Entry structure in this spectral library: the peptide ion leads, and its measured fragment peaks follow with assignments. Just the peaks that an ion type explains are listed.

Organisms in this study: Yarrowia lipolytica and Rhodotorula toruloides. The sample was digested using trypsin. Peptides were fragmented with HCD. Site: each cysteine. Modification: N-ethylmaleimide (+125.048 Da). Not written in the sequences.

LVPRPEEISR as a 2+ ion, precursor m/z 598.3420
112.086	5	immonium R-NH3
158.092	14	y1-NH3
175.118	77	y1
185.164	52	a2
213.160	19	b2
245.123	11	y2-NH3
375.235	25	y3
466.318	11	b4
483.753	100	y8-NH3 2+
492.267	94	y8 2+
504.278	19	y4
589.334	55	parent-H2O 2+
692.403	22	b6
730.373	52	y6
821.448	36	b7
934.541	11	b8
966.493	75	y8-NH3
983.533	8	y8
1021.564	24	b9
Conf.: very high

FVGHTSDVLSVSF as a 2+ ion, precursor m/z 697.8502
110.071	5	immonium H
120.080	24	immonium F
159.113	10	int(SV-CO)
166.086	31	y1
173.130	3	int(LS-CO)
183.113	8	int(LS-H2O)
187.108	20	int(SV)
201.123	7	int(LS)
219.149	4	a2
235.108	9	y2-H2O
253.119	100	y2
256.132	4	int(SVS-H2O)
274.139	7	int(SVS)
352.188	9	y3
478.747	8	b9 2+
513.258	36	b10-H2O 2+
522.266	14	b10 2+
542.274	9	b5
606.307	4	b12-H2O 2+
615.317	17	b12 2+
744.335	15	b7
843.403	42	b8
938.477	8	b9-H2O
956.488	47	b9
1025.510	94	b10-H2O
1043.520	47	b10
1124.578	44	b11-H2O
1142.589	29	b11
1211.612	8	b12-H2O
Conf.: very high